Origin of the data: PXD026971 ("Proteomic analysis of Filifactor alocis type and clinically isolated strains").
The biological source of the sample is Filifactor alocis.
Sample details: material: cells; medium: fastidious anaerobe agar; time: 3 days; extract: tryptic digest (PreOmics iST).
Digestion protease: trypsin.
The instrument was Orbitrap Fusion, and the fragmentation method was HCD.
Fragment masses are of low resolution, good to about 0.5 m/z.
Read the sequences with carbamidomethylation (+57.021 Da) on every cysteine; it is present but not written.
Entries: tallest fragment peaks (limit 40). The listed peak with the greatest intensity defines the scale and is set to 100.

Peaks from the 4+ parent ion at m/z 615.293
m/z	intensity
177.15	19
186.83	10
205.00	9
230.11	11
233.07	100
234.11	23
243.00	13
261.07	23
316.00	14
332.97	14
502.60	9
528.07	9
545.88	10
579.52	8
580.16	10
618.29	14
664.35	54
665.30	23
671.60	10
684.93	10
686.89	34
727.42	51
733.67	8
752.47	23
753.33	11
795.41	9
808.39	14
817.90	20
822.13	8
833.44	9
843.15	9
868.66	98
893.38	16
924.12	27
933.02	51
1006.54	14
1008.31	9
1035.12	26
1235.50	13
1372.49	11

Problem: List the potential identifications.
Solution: {"FLEGFETMMHLNDTKPGFSEK": "confident"}

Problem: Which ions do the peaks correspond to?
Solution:
233.07 → a(2)
243.00 → b(2)-H2O
261.07 → b(2)
545.88 → y(14)+++
579.52 → y(15)+++
618.29 → y(11)++
664.35 → y(6)
665.30 → y(6) isotope
671.60 → y(17)+++
686.89 → y(12)++
727.42 → y(19)-H2O+++
752.47 → y(13)++
817.90 → y(14)++
868.66 → y(15)++
893.38 → y(8)
933.02 → y(16)++
1006.54 → y(17)++
1008.31 → y(9)
1035.12 → y(18)++
1235.50 → y(11)
1372.49 → y(12)

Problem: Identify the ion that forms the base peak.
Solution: The peak at m/z 233.07 belongs to a(2), i.e. the first 2 residues (FL), charge 1+, minus CO.

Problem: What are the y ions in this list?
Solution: y6, y8, y9, y11, y12, y13, y14, y15, y16, y17 and y18.

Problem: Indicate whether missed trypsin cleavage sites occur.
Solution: Missed cleavages: none.